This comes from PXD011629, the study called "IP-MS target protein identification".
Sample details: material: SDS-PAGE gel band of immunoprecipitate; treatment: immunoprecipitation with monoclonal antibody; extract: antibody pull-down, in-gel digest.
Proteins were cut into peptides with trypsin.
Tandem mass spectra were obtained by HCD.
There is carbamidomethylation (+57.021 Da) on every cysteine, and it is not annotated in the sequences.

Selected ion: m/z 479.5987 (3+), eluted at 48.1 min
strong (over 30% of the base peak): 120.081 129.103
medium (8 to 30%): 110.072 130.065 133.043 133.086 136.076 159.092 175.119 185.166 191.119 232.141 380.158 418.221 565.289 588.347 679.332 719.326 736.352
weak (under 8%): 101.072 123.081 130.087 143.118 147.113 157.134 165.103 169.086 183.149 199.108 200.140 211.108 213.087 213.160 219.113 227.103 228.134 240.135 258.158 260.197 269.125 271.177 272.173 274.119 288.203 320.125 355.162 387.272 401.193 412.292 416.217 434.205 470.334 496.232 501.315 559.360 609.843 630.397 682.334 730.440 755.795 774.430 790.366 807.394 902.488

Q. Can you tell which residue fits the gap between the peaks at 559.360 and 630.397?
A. Here the gap is 71.037, a match for alanine (A) with its residue mass of 71.037.

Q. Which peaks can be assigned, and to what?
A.
120.081 immonium F
175.119 y1
159.092 immonium W
418.221 y3
232.141 y2
736.352 y6
565.289 y4
719.326 y6-NH3
191.119 int FA-CO
185.166 int IV-CO
679.332 y5
630.397 b6
213.160 int IV
219.113 int FA
559.360 b5
790.366 y7-NH3
807.394 y7
200.140 b2
401.193 y3-NH3
271.177 b5-H2O²⁺
412.292 b4

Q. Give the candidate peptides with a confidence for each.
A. {"AKIVFAAGNFWGR": 0.99}